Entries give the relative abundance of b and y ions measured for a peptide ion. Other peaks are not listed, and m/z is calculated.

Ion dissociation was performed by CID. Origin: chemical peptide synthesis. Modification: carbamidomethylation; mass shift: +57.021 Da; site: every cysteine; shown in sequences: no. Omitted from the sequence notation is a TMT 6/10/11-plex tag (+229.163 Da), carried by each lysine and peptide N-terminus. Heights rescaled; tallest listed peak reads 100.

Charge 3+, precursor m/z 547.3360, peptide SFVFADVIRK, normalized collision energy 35
188.642; 1% y1²⁺ | 266.692; 1% y2²⁺ | 317.202; 2% b1 | 323.234; 1% y3²⁺ | 372.768; 100% y4²⁺
376.276; 17% y1 | 430.282; 2% y5²⁺ | 464.271; 5% b2 | 465.800; 2% y6²⁺ | 532.377; 4% y2
539.335; 7% y7²⁺ | 563.339; 10% b3 | 588.869; 5% y8²⁺ | 632.866; 4% b9²⁺ | 645.461; 1% y3
662.403; 9% y9²⁺ | 710.407; 7% b4 | 744.529; 7% y4 | 781.445; 4% b5 | 896.472; 48% b6
995.540; 4% b7

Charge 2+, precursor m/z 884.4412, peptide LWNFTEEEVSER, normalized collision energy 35
304.162; 3% y2 | 343.254; 54% b1 | 374.677; 2% y6²⁺ | 391.194; 8% y3 | 490.262; 50% y4
529.334; 35% b2 | 619.305; 45% y5 | 620.278; 9% y10²⁺ | 643.377; 44% b3 | 713.318; 1% y11²⁺
748.347; 51% y6 | 790.445; 42% b4 | 877.390; 4% y7 | 891.493; 18% b5 | 978.437; 44% y8
1020.535; 51% b6 | 1125.506; 45% y9 | 1149.578; 48% b7 | 1239.549; 61% y10 | 1278.620; 68% b8
1377.689; 33% b9 | 1425.628; 100% y11 | 1464.721; 9% b10 | 1593.763; 22% b11

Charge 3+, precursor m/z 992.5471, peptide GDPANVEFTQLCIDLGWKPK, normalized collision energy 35
287.192; 1% b1 | 376.276; 12% y1 | 402.219; 49% b2 | 415.797; 4% y3²⁺ | 473.328; 59% y2
499.271; 2% b3 | 508.836; 7% y4²⁺ | 537.347; 12% y5²⁺ | 570.308; 8% b4 | 593.889; 42% y6²⁺
651.403; 9% y7²⁺ | 684.351; 25% b5 | 707.945; 7% y8²⁺ | 783.420; 23% b6 | 787.960; 9% y9²⁺
830.586; 22% y3 | 844.502; 10% y10²⁺ | 908.531; 5% y11²⁺ | 912.462; 37% b7 | 959.055; 14% y12²⁺
1016.666; 11% y4 | 1032.589; 13% y13²⁺ | 1059.531; 19% b8 | 1073.687; 42% y5 | 1097.111; 12% y14²⁺
1146.645; 7% y15²⁺ | 1160.578; 11% b9 | 1186.771; 19% y6 | 1203.666; 4% y16²⁺ | 1239.185; 10% y17²⁺
1252.156; 84% b18²⁺ | 1287.711; 100% y18²⁺ | 1288.637; 50% b10 | 1300.683; 5% b19²⁺ | 1301.798; 24% y7
1345.225; 2% y19²⁺ | 1401.721; 20% b11 | 1414.882; 9% y8 | 1561.752; 3% b12 | 1574.913; 12% y9
1674.836; 2% b13 | 1687.997; 4% y10 | 1789.863; 14% b14 | 1816.056; 1% y11 | 1902.947; 3% b15
1917.103; 2% y12 | 1959.968; 2% b16

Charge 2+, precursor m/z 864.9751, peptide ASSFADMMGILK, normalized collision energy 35
301.207; 9% b1 | 376.276; 45% y1 | 388.239; 8% b2 | 475.271; 12% b3 | 489.360; 35% y2
602.444; 8% y3 | 622.340; 15% b4 | 659.465; 33% y4 | 693.377; 16% b5 | 714.875; 1% y11²⁺
790.506; 19% y5 | 808.404; 100% b6 | 921.546; 63% y6 | 939.444; 14% b7 | 1036.573; 12% y7
1070.485; 14% b8 | 1107.610; 10% y8 | 1127.506; 10% b9 | 1240.590; 11% b10 | 1254.679; 4% y9
1341.711; 2% y10 | 1353.674; 12% b11 | 1428.743; 2% y11

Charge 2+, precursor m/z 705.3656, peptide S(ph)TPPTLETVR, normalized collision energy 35
274.187; 2% y2 | 375.235; 11% y3 | 397.169; 15% b1 | 456.761; 3% y8²⁺ | 498.216; 5% b2
504.278; 6% y4 | 595.269; 1% b3 | 617.362; 6% y5 | 718.409; 1% y6 | 793.369; 3% b5
815.462; 7% y7 | 912.515; 100% y8 | 1013.563; 50% y9 | 1035.496; 9% b7 | 1136.544; 7% b8

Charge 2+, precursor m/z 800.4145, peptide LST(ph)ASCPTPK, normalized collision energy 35
343.254; 16% b1 | 376.276; 11% y1 | 430.286; 14% b2 | 473.328; 79% y2 | 495.268; 15% y7²⁺
574.376; 5% y3 | 585.775; 7% y8²⁺ | 611.300; 8% b3 | 629.291; 1% y9²⁺ | 671.429; 80% y4
682.337; 5% b4 | 769.369; 20% b5 | 831.460; 43% y5 | 918.492; 39% y6 | 929.400; 17% b6
989.529; 100% y7 | 1026.453; 1% b7 | 1127.500; 3% b8 | 1170.543; 2% y8 | 1224.553; 1% b9
1257.575; 4% y9